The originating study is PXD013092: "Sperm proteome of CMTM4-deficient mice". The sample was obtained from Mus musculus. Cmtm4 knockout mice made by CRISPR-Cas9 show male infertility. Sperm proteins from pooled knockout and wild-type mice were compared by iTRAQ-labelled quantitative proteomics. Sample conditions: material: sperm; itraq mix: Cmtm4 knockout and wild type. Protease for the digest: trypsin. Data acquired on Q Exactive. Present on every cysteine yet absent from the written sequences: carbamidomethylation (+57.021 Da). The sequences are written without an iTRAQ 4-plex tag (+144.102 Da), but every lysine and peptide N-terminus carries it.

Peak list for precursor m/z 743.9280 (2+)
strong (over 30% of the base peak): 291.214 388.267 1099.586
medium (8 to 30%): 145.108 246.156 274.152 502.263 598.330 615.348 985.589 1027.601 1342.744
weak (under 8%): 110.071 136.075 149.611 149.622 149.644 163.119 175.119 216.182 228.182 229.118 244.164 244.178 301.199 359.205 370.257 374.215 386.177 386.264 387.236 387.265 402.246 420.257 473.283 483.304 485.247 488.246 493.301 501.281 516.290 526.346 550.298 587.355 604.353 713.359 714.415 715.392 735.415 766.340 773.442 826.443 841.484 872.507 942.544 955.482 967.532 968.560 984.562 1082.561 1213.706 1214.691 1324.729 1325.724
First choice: EIDLVNRDPK
Match confidence: 99%
Other contenders: -
Molecular formula: C59[13C]6H111N17[15N]2O20
Explained intensity: 67%
Cleavages seen: 8 of 9
What each peak is:
tag ion	145.11
int. ID	229.12
a1	246.16
b1	274.15
y1	291.21
y2-H2O	370.26
int. NRD	386.18
b2	387.24
y2	388.27
int. LVNR	483.30
int. VNRD	485.25
y7(2+)	493.30
b3	502.26
b8(2+)	550.30
a4	587.36
b4	615.35
b5	714.42
prec-NH3(2+)	735.42
y5	773.44
y6	872.51
b7-NH3	967.53
y7-NH3	968.56
b7	984.56
y7	985.59
b8-NH3	1082.56
b8	1099.59
y9	1213.71